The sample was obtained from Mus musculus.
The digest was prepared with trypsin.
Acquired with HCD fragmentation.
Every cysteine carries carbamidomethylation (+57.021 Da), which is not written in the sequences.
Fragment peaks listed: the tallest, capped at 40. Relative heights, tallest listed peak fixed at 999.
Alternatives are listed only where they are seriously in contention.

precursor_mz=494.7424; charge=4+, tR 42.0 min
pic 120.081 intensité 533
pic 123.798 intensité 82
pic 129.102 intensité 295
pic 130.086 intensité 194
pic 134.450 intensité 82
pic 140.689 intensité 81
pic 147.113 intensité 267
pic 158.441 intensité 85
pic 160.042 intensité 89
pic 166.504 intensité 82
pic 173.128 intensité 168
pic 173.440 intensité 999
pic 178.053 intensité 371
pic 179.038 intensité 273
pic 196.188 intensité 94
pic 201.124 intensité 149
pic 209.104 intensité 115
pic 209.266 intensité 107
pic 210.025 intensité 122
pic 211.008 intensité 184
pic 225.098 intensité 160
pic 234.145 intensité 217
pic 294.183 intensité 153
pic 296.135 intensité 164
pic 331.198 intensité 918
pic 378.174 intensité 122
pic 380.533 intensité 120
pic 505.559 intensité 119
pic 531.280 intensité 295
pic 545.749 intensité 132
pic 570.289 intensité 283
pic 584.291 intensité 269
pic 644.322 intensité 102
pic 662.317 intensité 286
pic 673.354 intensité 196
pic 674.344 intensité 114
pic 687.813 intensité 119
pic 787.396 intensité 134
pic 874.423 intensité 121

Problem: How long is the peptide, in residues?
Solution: 19 residues long.

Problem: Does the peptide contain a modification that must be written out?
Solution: No modification to report.

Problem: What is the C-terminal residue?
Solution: Lysine [K].

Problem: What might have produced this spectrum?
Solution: LSAHSPGHVSGHFMAEPSK
Match confidence: 0.99

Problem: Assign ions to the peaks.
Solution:
mz,ion
120.08,F immonium
129.10,y1-H2O
130.09,y1-NH3
147.11,y1
173.13,a2
201.12,b2
209.10,int(AH)
225.10,int(HS)
234.15,y2
296.14,int(SAH)
331.20,y3
531.28,y5
545.75,y10²⁺
584.29,b12²⁺
662.32,y6
787.40,b8

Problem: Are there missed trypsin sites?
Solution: There are none.

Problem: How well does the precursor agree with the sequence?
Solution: Using the theoretical m/z of 494.7415, one obtains an error of +1.8 ppm.

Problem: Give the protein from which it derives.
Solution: Tudor domain-containing protein 6 (Tdrd6, P61407), residues 685 to 703.

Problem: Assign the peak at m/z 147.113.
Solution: That peak, m/z 147.113, is y1: the last residue (K), charge 1+.